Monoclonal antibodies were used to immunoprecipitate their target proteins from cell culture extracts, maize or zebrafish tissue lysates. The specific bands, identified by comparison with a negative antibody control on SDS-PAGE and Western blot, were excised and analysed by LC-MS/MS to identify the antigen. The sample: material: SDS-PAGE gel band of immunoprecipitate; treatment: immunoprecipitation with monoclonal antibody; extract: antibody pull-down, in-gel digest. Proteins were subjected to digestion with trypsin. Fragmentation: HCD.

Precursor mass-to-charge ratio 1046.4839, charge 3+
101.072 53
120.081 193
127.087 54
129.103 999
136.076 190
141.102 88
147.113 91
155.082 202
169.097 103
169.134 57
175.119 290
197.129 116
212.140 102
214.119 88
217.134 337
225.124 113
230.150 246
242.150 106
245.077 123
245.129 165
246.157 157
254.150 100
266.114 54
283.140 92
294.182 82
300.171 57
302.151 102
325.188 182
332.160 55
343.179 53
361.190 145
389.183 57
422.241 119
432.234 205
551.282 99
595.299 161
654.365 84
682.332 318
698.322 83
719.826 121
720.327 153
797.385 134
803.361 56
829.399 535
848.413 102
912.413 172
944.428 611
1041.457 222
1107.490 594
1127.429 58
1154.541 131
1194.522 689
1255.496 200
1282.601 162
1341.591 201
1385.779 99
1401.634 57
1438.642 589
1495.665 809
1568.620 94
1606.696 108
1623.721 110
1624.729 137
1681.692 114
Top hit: MTKPPVQEM[+15.9949]VDELQGPFSYDFSYWAR
Assignment confidence: 99%
Next best: none
Modifications: oxidation on M9; Elemental formula: C143H205N33O43S2; Matched intensity: 74%; Precursor neutral mass: 3136.430 Da; Residues whose order the peaks leave open: M1-K3, P4-V6, Q7-E12
Marked peaks: 101.072 = imm. Q; 120.081 = imm. F; 127.087 = internal-GP-28; 136.076 = imm. Y; 155.082 = internal-GP; 169.134 = internal-PV-28; 175.119 = y1; 197.129 = internal-PV; 212.140 = internal-TK-18; 217.134 = internal-PF-28; 230.150 = internal-TK; 242.150 = internal-LQ; 245.077 = internal-DE; 245.129 = internal-PF; 246.157 = y2; 283.140 = internal-QGP; 294.182 = internal-PPV; 302.151 = internal-GPF; 325.188 = internal-PVQ; 332.160 = internal-PFS; 343.179 = b3-18; 361.190 = b3; 389.183 = internal-GPFS; 422.241 = internal-PPVQ; 432.234 = y3; 551.282 = internal-PPVQE; 595.299 = y4; 654.365 = b6; 682.332 = y5; 698.322 = internal-PPVQEM[+15.9949]; 719.826 = y11^2; 720.327 = y11^2+i; 803.361 = y13-18^2; 829.399 = y6; 944.428 = y7; 1107.490 = y8; 1194.522 = y9; 1341.591 = y10; 1401.634 = b12; 1438.642 = y11; 1495.665 = y12; 1606.696 = y13-17; 1623.721 = y13; 1624.729 = y13+i